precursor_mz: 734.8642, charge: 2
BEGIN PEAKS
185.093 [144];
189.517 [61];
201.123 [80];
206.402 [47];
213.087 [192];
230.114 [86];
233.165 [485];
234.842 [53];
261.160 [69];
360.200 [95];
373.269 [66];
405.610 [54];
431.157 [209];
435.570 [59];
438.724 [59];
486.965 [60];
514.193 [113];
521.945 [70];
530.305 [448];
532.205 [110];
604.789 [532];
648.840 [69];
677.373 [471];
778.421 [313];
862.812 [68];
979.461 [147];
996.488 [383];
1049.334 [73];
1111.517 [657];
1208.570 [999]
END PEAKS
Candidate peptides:
1. FIPDW[+31.9898]TFGINAR, probability 90%
Mods: dioxidation on W5
Monoisotopic mass: 1467.7147 Da
Error: -0.6 ppm
Backbone bonds with an ion: 7 of 11
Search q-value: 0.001
From protein: Sulfur oxidation protein SoxB (soxB, Q8KDM5)
Residues: 286-297
Taxon: Chlorobaculum tepidum
Precursor neutral mass: 1467.714 Da
Order not fixed by the main ion series: F1-I2, G8-I9, N10-R12
What each peak is: y10 1208.570; y9 1111.517; y10++ 604.789; a2 233.165; y6 677.373; y5 530.305; y8 996.488; y7 778.421; int. PDW[+31.9898] 431.157; int. PD 213.087; y8-NH3 979.461; int. PD-CO 185.093; int. PDW[+31.9898]T 532.205; y3 360.200; b2 261.160

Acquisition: Organism of origin: Chlorobaculum tepidum TLS. Sample details: material: extracellular sulfur globules; time: 20 hours post incubation. Digestion enzyme: trypsin. The technique used to fragment the peptides was HCD.